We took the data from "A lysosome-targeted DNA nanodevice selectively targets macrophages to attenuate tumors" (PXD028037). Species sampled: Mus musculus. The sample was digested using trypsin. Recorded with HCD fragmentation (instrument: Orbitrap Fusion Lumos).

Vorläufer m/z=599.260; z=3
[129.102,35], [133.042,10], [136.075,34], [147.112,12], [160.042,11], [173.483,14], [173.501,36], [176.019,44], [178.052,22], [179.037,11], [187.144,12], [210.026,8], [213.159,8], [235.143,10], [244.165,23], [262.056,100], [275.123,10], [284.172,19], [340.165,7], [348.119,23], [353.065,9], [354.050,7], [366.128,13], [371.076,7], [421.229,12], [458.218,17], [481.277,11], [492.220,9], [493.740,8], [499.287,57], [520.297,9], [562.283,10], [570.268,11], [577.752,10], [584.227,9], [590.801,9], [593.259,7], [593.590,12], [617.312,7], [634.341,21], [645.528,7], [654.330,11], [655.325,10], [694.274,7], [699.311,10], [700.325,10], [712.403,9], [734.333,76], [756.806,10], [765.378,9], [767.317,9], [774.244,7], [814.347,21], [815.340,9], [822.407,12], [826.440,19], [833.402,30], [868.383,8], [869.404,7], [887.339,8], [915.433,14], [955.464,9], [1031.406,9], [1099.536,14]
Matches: {"(pyro)-QGLKC(cam)EDC(cam)GMNVHHK": "99%"}
Chemical formula: C72H114N24O24S3 | Share of listed intensity explained: 22% | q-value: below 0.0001 | Protein: Protein kinase C delta type (Prkcd, P28867) | Residues: 257-271 | Taxon: Mus musculus | Neutral mass: 1794.758 Da | Order not fixed by the main ion series: Q1-C5
Ion assignments: 129.102 [y1-18]; 133.042 [Imm-C(cam)]; 147.112 [y1]; 284.172 [y2]; 421.229 [y3]; 520.297 [y4]; 570.268 [b5]; 593.259 [precursor-18^3]; 593.590 [precursor-17^3]; 617.312 [y5-17]; 634.341 [y5]; 699.311 [b6]; 756.806 [b13^2]; 765.378 [y6]; 814.347 [b7]; 822.407 [y7]; 1031.406 [b9]
Further peaks fit a co-eluting peptide: VGSENNVPGTPK (2+), giving 244.165 [y2]; 499.287 [y5]; 700.325 [b7]; 826.440 [y8]; 1099.536 [y11]